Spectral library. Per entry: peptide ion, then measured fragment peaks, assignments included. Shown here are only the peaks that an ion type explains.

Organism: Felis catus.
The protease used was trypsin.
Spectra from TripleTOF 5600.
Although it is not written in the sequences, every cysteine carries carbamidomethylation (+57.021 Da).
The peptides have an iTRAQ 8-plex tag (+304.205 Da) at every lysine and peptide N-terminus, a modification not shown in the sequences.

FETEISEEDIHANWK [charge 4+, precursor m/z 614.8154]
pico m/z 452.273, int. 100 (b1)
pico m/z 581.316, int. 75 (b2)
pico m/z 811.406, int. 74 (b4)
pico m/z 110.071, int. 71 (imm(H))
pico m/z 664.358, int. 63 (b3-H2O)
pico m/z 451.310, int. 51 (y1)
pico m/z 217.081, int. 33 (SE internal)
pico m/z 822.477, int. 31 (y4)
pico m/z 305.208, int. 30 (cleaved tag)
pico m/z 682.368, int. 30 (b3)
pico m/z 461.150, int. 30 (SEED internal)
pico m/z 189.085, int. 30 (SE-CO internal)
pico m/z 637.385, int. 24 (y2)
pico m/z 209.102, int. 23 (HA internal)
pico m/z 553.323, int. 23 (a2)
pico m/z 424.277, int. 21 (a1)
pico m/z 783.413, int. 21 (a4)
pico m/z 102.055, int. 20 (imm(E))
pico m/z 959.528, int. 20 (y5)
pico m/z 751.443, int. 19 (y3)
pico m/z 159.094, int. 18 (imm(W))
Assignment confidence: 0.99

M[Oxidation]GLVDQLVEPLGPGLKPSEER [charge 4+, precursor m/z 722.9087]
pico m/z 622.352, int. 100 (b3)
pico m/z 509.267, int. 90 (b2)
pico m/z 617.296, int. 73 (y5)
pico m/z 964.513, int. 71 (b6)
pico m/z 836.449, int. 66 (b5)
pico m/z 792.452, int. 39 (y12++)
pico m/z 1049.581, int. 34 (y6)
pico m/z 1316.753, int. 33 (y9)
pico m/z 175.117, int. 29 (y1)
pico m/z 304.161, int. 27 (y2)
pico m/z 594.360, int. 27 (a3)
Assignment confidence: 0.99

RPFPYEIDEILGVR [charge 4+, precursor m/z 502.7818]
pico m/z 444.297, int. 100 (y4)
pico m/z 331.211, int. 84 (y3)
pico m/z 1094.602, int. 83 (b6)
pico m/z 802.490, int. 57 (b4)
pico m/z 705.437, int. 38 (b3)
pico m/z 158.093, int. 34 (y1-NH3)
pico m/z 557.379, int. 34 (y5)
pico m/z 686.420, int. 32 (y6)
pico m/z 314.178, int. 31 (y3-NH3)
pico m/z 965.547, int. 31 (b5)
pico m/z 1322.709, int. 27 (b8)
Assignment confidence: 0.99